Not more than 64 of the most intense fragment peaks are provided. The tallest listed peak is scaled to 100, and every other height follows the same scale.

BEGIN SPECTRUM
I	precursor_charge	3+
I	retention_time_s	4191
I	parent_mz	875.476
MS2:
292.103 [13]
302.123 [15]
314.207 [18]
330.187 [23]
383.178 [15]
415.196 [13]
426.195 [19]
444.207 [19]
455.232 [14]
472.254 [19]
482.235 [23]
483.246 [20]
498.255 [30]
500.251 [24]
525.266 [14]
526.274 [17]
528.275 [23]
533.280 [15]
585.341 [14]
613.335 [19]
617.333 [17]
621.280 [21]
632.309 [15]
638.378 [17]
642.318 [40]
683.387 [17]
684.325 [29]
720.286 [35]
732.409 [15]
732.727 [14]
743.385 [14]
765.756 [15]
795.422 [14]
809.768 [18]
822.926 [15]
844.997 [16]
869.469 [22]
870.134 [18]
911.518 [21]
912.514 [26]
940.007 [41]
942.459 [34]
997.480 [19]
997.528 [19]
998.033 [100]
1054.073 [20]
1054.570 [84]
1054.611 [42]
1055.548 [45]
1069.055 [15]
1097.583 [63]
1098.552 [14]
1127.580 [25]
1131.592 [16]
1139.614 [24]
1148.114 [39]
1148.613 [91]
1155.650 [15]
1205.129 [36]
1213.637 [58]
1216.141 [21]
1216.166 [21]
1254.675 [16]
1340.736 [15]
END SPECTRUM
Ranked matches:
1) VVMTSLN(+0.98)GDLTKPLVLSNVAAHTDK (98%)
PTMs: deamidation on N7
Chemical formula: C114H194N30O38S
Theoretical neutral mass: 2623.3891 Da
Intensity explained: 49%
Bond coverage: 12 of 24
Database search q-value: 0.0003
Order not fixed by the main ion series: D9-V15, S17-V19, T23-K25
Ion assignments: 500.251: y4, 642.318: y6, 942.459: y9, 1055.548: y10, 528.275: y10^2+, 911.518: y17^2+, 940.007: y18^2+, 997.528: y19^2+, 1054.073: y20^2+, 1097.583: y21^2+, 1148.114: y22^2+, 1213.637: y23^2+, 330.187: b3, 1131.592: b22^2+, 482.235: y4-H2O, 844.997: y16-H2O^2+, 1139.614: y22-NH3^2+, 1205.129: y23-NH3^2+, 1254.675: y24-NH3^2+, 613.335: b6-H2O, 1054.570: b21-NH3^2+, 869.469: p-H2O^3+, 1148.613: y22^2+ isotope

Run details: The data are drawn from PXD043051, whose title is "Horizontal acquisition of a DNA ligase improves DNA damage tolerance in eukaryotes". The sample was obtained from Adineta vaga. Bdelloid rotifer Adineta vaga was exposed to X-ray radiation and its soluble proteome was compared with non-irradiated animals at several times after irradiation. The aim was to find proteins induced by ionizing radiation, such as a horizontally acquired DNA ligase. Recorded for this sample: material: whole animal soluble protein extract. Protease: trypsin. Mass spectrometer used: timsTOF Pro.